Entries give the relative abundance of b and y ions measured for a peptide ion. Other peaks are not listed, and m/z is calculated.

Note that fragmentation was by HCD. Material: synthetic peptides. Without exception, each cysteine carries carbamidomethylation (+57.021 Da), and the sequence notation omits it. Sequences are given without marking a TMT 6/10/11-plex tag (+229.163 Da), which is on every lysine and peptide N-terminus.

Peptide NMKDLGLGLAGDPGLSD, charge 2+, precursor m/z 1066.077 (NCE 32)
221.077(0.03)(y2) 475.254(0.01)(b2) 488.235(0.38)(y5) 603.262(0.02)(y6) 644.378(0.09)(b8++) 700.920(0.13)(b9++) 736.439(0.11)(b10++) 764.950(0.05)(b11++) 822.463(1.00)(b12++) 832.512(0.02)(b3)
870.990(0.02)(b13++) 899.500(0.15)(b14++) 947.538(0.10)(b4) 956.042(0.07)(b15++) 999.558(0.04)(b16++) 1060.623(0.04)(b5) 1117.644(0.03)(b6) 1230.728(0.04)(b7) 1400.834(0.02)(b9) 1471.871(0.03)(b10)
1643.919(0.07)(b12)

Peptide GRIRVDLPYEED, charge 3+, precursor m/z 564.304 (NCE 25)
134.045(0.15)(y1) 263.087(0.10)(y2) 392.130(0.03)(y3) 463.790(1.00)(b6++) 568.859(0.06)(b8++) 650.390(0.32)(b9++) 652.246(0.07)(y5) 714.912(0.59)(b10++) 765.330(0.18)(y6) 779.433(0.18)(b11++)

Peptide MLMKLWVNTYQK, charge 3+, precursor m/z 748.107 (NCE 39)
361.211(0.47)(b1) 376.276(0.84)(y1) 474.295(0.37)(b2) 481.800(0.68)(b4++) 504.334(0.58)(y2) 538.342(1.00)(b5++) 605.335(0.21)(b3) 631.382(1.00)(b6++) 667.398(0.58)(y3) 680.916(0.47)(b7++)
737.938(0.47)(b8++) 768.445(0.37)(y4) 788.461(0.26)(b9++) 819.493(0.11)(y9++) 869.993(0.11)(b10++) 882.488(0.68)(y5) 885.013(0.11)(y10++) 934.022(0.11)(b11++) 941.555(0.16)(y11++) 962.593(0.11)(b4)
981.557(0.32)(y6) 1075.677(0.11)(b5) 1167.636(0.21)(y7) 1261.756(0.05)(b6) 1280.720(0.11)(y8)

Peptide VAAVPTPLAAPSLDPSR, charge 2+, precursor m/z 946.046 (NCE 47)
175.119(0.45)(y1) 262.151(0.04)(y2) 329.239(0.58)(b1) 359.204(1.00)(y3) 400.276(0.96)(b2) 471.313(0.62)(b3) 570.381(0.12)(b4) 768.482(0.01)(b6) 771.400(0.01)(y7)

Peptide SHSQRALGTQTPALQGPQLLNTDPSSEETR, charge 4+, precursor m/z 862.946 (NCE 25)
175.119(0.02)(y1) 276.167(0.04)(y2) 403.188(0.14)(y7++) 405.209(0.04)(y3) 460.701(0.01)(y8++) 505.291(0.03)(b7++) 522.285(0.05)(b13+++) 534.252(0.02)(y4) 559.979(0.03)(b14+++) 568.247(0.03)(y10++)
584.325(0.01)(b9++) 602.666(0.06)(b15+++) 621.284(0.03)(y5) 621.673(0.21)(b16+++) 624.789(0.04)(y11++) 648.354(0.07)(b10++) 654.024(0.06)(b17+++) 681.331(0.03)(y12++) 696.710(0.60)(b18+++) 698.878(0.30)(b11++)
708.316(0.03)(y6) 734.404(0.97)(b19+++) 772.099(0.13)(b20+++) 782.923(0.26)(b13++) 793.886(0.17)(y14++) 805.369(0.68)(y7) 810.113(0.06)(b21+++) 822.397(0.12)(y15++) 825.453(0.03)(b5) 839.465(0.52)(b14++)
843.796(0.23)(b22+++) 882.138(0.08)(b23+++) 886.427(0.03)(y16++) 903.495(1.00)(b15++) 920.396(0.31)(y8) 932.005(0.67)(b16++) 1021.443(0.30)(y9) 1027.013(0.01)(y19++) 1044.561(0.30)(b18++) 1101.103(0.24)(b19++)
1135.486(0.67)(y10) 1157.645(0.15)(b20++) 1214.667(0.04)(b21++) 1248.570(0.31)(y11) 1322.704(0.07)(b23++) 1361.654(0.07)(y12) 1586.766(0.02)(y14) 1643.787(0.02)(y15)

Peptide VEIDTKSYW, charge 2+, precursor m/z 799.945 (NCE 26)
205.097(0.20)(y1) 329.239(0.47)(b1) 458.281(0.58)(b2) 572.853(0.44)(b6++) 616.369(0.20)(b7++) 686.392(1.00)(b4) 697.900(0.98)(b8++) 913.498(0.64)(y5) 1028.525(0.20)(y6) 1141.609(0.13)(y7)
1270.652(0.13)(y8)

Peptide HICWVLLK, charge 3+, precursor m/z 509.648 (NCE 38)
184.118(0.01)(b1++) 240.660(0.03)(b2++) 245.184(0.02)(y2++) 320.676(0.64)(b3++) 367.229(0.53)(b1) 376.276(1.00)(y1) 413.715(0.37)(b4++) 463.249(0.05)(b5++) 480.313(0.38)(b2) 489.360(0.89)(y2)
602.444(0.73)(y3) 640.344(0.48)(b3) 701.512(0.13)(y4) 826.423(0.13)(b4) 887.592(0.02)(y5) 925.492(0.05)(b5)